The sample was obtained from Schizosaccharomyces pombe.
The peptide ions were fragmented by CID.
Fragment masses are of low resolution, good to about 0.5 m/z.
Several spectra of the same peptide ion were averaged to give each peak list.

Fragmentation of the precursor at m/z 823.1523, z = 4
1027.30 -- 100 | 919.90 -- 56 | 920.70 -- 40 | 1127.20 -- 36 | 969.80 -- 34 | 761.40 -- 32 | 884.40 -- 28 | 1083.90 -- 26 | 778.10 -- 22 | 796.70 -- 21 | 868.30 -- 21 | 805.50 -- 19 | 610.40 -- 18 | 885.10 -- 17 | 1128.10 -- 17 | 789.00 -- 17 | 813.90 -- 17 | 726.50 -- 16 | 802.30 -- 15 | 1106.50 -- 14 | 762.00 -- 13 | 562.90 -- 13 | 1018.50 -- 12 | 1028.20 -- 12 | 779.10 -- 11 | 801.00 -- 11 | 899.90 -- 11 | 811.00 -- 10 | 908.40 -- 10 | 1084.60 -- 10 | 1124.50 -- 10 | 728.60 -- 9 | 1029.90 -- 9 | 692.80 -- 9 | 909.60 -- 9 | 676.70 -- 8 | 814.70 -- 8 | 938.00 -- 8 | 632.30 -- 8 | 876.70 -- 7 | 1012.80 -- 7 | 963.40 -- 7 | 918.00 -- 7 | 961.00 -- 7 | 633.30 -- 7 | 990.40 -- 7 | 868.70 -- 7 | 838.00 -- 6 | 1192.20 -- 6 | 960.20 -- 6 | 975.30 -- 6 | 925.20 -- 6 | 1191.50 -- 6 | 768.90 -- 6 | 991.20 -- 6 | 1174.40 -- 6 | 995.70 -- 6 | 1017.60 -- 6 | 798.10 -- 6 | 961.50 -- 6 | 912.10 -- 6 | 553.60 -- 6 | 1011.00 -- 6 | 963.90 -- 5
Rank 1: HYAFIEFESLDVANVVAETM(+15.99)HNYLLYGK
How sure: high
Alternatives: none close
PTMs: oxidation on M20 | Monoisotopic mass: 3288.5802 Da | Matched intensity: 52% | Protein: Uncharacterized RNA-binding protein C1827.05c (SPCC1827.05c, O74978) | Residues: 147-174 | Species: Schizosaccharomyces pombe | Residues the ladder does not order: H1-I5, N14-V15, E18-Y23, L24-K28
Annotation: 692.80 y11(2+), 728.60 y12(2+), 778.10 y13(2+), 884.40 y15(2+), 919.90 y16(2+), 969.80 y17(2+), 1027.30 y18(2+), 1083.90 y19(2+), 1127.20 y20(2+), 1191.50 y21(2+), 632.30 b5, 761.40 b6, 908.40 b7, 1124.50 b9, 562.90 b9(2+), 726.50 b12(2+), 762.00 b13(2+), 868.30 b15(2+), 918.00 b16(2+), 899.90 b23(3+), 1106.50 b9-H2O